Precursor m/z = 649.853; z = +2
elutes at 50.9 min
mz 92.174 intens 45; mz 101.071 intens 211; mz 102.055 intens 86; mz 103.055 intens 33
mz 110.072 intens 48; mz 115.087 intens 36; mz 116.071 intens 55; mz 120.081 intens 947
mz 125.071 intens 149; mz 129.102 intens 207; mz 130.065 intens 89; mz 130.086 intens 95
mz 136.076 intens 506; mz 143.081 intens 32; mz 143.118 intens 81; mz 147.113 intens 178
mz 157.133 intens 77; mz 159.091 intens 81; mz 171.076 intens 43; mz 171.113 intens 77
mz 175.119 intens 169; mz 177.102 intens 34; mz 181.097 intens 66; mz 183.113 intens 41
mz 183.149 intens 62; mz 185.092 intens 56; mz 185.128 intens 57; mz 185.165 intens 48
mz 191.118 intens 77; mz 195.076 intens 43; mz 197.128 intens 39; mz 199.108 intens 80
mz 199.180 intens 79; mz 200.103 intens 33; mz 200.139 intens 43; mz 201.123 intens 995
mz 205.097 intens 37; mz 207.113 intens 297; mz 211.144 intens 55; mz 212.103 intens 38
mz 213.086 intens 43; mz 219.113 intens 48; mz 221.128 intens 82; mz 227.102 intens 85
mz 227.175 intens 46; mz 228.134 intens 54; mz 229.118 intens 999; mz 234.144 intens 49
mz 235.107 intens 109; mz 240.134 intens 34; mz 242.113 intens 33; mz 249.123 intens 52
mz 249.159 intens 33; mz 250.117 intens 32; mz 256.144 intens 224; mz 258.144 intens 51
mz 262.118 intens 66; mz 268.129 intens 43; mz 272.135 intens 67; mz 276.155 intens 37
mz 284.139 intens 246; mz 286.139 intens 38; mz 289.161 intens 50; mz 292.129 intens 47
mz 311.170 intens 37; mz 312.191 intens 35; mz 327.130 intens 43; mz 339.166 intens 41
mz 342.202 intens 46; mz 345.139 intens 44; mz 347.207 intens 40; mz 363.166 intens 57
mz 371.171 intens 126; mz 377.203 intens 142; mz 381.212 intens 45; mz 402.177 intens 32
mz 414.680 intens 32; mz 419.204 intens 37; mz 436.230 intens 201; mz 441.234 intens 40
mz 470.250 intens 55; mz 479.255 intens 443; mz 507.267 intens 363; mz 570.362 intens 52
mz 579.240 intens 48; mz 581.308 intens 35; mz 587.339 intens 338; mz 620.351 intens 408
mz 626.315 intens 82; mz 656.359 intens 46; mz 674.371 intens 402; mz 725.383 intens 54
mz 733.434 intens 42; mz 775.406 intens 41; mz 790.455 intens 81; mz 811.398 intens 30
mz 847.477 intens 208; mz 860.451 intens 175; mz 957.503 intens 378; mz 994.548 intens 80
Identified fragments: 147.113 y1, 276.155 y2, 377.203 y3, 587.339 y5, 674.371 y6, 860.451 y7, 957.503 y8, 479.255 y8++, 229.118 b2, 342.202 b3, 129.102 y1-H2O, 130.086 y1-NH3, 258.144 y2-H2O, 656.359 y6-H2O, 470.250 y8-H2O++, 201.123 a2, 312.191 int(PIT), 371.171 int(PWS), 441.234 int(PITE), 581.308 int(PWSPI), 102.055 imm. E, 159.091 imm. W
Call: DLIPWSPITEK
Conf.: near certain
Modifications: none
Formula: C61H95N13O18
Calculated monoisotopic mass: 1297.6918 Da
Intensity explained: 40%
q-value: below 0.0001

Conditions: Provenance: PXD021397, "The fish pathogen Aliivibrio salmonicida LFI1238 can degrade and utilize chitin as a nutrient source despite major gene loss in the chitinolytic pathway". This sample is of Aliivibrio salmonicida LFI1238 origin. Enzyme: trypsin. The fragmentation method was HCD, and the measurements were made on Q Exactive.